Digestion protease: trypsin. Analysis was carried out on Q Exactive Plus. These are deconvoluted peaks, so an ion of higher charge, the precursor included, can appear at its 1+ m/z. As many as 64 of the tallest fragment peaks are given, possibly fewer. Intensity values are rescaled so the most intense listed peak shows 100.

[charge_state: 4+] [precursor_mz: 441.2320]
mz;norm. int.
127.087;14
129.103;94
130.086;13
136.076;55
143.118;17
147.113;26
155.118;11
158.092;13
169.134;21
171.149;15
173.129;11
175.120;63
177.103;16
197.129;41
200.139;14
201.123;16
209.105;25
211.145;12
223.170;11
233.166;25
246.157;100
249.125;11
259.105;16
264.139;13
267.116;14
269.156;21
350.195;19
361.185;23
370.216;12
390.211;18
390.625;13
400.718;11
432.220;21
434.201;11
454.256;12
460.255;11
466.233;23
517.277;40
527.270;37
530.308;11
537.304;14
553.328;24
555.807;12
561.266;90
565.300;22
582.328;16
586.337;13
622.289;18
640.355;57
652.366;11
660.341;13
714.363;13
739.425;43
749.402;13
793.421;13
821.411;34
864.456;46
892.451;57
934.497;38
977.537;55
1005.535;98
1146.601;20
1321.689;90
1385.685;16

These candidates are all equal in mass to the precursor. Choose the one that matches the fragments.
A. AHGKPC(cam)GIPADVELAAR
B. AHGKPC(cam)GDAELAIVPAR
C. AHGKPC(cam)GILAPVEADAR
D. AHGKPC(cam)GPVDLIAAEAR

Answer: C
Tally of matched b and y ions: 4 for A, 3 for B, 10 for C and 4 for D.

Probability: 99%
Peaks accounted for: y1-NH3 = 158.09, y1 = 175.12, b2 = 209.11, y2 = 246.16, y3 = 361.19, y4 = 432.22, y5 = 561.27, y6 = 660.34, a8 = 793.42, b8 = 821.41, b9 = 934.50, a10 = 977.54, b10 = 1005.54